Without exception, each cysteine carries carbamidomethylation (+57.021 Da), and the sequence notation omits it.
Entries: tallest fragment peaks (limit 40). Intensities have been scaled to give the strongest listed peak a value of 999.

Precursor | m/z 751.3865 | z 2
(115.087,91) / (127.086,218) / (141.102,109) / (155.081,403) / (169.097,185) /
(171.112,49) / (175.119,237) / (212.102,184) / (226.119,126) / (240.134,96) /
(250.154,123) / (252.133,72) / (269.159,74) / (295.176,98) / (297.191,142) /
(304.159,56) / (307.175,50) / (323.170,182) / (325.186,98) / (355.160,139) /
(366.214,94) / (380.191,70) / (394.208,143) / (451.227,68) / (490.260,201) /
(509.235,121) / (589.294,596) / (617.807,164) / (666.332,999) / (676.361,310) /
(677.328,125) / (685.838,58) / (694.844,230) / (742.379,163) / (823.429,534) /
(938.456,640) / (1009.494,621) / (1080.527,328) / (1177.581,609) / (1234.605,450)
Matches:
* LGPGPAADFSVSVER	almost certain, 99%
Modifications: none
Elemental formula: C66H104N18O22
Calculated monoisotopic mass: 1500.7573 Da
Precursor error: +0.8 ppm
Bonds covered: 12 of 14
Species: Homo sapiens
Neutral mass: 1500.758 Da
Stretches of unproven order: S10-V11, S12-V13
Peak identities: internal-GP-CO at 127.086 | internal-PA-CO at 141.102 | internal-GP at 155.081 | internal-PA at 169.097 | b2+ at 171.112 | y1+ at 175.119 | internal-GPG at 212.102 | internal-GPA at 226.119 | internal-PAA at 240.134 | b3-H2O+ at 250.154 | internal-PGP at 252.133 | a4+ at 297.191 | y2+ at 304.159 | b4-H2O+ at 307.175 | internal-PGPA at 323.170 | b4+ at 325.186 | internal-PAAD at 355.160 | internal-PGPAA at 394.208 | y4+ at 490.260 | internal-PGPAAD at 509.235 | y11++ at 589.294 | y12++ at 617.807 | y13++ at 666.332 | y6+ at 676.361 | y14-H2O++ at 685.838 | y14++ at 694.844 | precursor-H2O++ at 742.379 | y7+ at 823.429 | y8+ at 938.456 | y9+ at 1009.494 | y10+ at 1080.527 | y11+ at 1177.581 | y12+ at 1234.605

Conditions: The analysed material came from Homo sapiens. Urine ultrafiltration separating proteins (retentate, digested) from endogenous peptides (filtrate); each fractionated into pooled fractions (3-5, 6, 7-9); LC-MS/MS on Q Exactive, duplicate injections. Recorded for this sample: material: urine; clinical group: healthy; extract: protein fraction (ultrafiltration retentate, digested); fraction: fraction 3-5; method: LC-MS/MS, Q Exactive. Acquired with HCD fragmentation.